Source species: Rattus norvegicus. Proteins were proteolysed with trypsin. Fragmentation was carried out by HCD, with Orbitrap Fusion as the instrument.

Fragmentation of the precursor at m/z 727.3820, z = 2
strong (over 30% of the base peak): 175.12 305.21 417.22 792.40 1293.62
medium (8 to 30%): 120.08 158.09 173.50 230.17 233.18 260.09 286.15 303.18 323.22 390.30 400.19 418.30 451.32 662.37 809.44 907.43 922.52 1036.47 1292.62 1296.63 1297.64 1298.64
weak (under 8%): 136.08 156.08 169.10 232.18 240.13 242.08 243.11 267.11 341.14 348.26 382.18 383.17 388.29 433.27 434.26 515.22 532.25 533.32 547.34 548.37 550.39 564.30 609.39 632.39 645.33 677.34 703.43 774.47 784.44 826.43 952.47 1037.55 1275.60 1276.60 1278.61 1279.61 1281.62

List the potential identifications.
(+304.21)-LEDFLDNQR - 99%

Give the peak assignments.
417.22 (y3), 792.40 (y6), 175.12 (y1), 305.21 (tag ion), 662.37 (b3), 418.30 (b1), 809.44 (b4), 907.43 (y7), 120.08 (Imm-F), 400.19 (y3-NH3), 390.30 (a1), 1036.47 (y8), 158.09 (y1-NH3), 303.18 (y2), 286.15 (y2-NH3), 922.52 (b5), 532.25 (y4), 547.34 (b2), 1037.55 (b6), 243.11 (internal NQ), 515.22 (y4-NH3), 645.33 (y5)